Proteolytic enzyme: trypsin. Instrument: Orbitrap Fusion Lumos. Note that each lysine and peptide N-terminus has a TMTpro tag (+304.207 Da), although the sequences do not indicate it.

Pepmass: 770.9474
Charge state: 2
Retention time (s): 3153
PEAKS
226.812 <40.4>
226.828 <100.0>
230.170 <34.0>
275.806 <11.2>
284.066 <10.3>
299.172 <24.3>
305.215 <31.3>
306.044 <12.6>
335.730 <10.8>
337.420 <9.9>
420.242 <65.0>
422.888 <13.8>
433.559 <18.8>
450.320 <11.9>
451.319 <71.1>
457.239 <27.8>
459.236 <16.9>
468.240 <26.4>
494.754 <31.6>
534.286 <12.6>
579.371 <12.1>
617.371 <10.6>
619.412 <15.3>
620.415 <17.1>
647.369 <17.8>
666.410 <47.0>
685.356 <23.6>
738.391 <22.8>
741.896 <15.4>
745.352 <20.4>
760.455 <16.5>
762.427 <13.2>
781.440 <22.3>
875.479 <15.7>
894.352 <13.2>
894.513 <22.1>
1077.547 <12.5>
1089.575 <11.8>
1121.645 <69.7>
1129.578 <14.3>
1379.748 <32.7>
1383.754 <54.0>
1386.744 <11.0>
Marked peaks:
ion	m/z
y1	451.319
y2	579.371
y3	666.410
y4	781.440
y5	894.513
y7	1121.645
b1	420.242
b2	534.286
b3	647.369
b4	760.455
b5	875.479
p-NH3++	762.427
cleaved tag	305.215
Top candidate: N[+0.9840]NLIDSQK 99%
Modifications: deamidation on N1; Calculated monoisotopic mass: 1539.8754 Da; Precursor mass error: +3.2 ppm; Matched intensity: 38%; Neutral mass: 1539.880 Da; Residues whose order the peaks leave open: none